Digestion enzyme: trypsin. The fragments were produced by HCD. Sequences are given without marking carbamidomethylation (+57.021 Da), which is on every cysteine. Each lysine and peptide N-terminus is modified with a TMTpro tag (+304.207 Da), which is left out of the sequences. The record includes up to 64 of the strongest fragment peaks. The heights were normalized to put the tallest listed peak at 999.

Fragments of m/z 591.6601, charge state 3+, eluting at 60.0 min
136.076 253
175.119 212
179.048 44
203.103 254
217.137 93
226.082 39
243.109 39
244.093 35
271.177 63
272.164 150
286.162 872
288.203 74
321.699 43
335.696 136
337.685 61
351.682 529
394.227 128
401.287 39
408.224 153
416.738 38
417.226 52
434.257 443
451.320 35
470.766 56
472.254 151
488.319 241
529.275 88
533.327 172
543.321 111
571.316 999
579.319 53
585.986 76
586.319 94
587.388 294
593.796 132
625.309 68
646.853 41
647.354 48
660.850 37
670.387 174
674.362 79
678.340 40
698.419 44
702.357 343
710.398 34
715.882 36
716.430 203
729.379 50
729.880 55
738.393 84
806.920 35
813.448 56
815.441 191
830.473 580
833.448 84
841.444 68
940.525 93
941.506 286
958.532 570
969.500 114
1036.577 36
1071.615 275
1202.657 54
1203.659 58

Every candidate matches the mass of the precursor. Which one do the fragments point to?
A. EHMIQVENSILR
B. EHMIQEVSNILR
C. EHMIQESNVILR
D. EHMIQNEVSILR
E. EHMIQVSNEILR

(D)
Matched b and y ions: 17 for A, 16 for B, 15 for C, 20 for D and 15 for E.

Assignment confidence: confident
Matched peaks: y1 175.119 | y2 288.203 | y3 401.287 | y4 488.319 | y5 587.388 | y6 716.430 | y7 830.473 | y8 958.532 | y9 1071.615 | y10 1202.657 | b1 434.257 | b2 571.316 | b2(2+) 286.162 | b3 702.357 | b3(2+) 351.682 | b4 815.441 | b4(2+) 408.224 | b5(2+) 472.254 | b6(2+) 529.275 | b7(2+) 593.796 | y2-NH3 271.177 | y6-H2O 698.419 | y7-NH3 813.448 | y8-H2O 940.525 | y8-NH3 941.506 | y8-H2O(2+) 470.766 | a2 543.321 | a3 674.362 | p-NH3(3+) 585.986 | int(NE-H2O) 226.082 | int(QN) 243.109 | int(NE) 244.093 | p-NH3(3+) 13C 586.319 | y10 13C 1203.659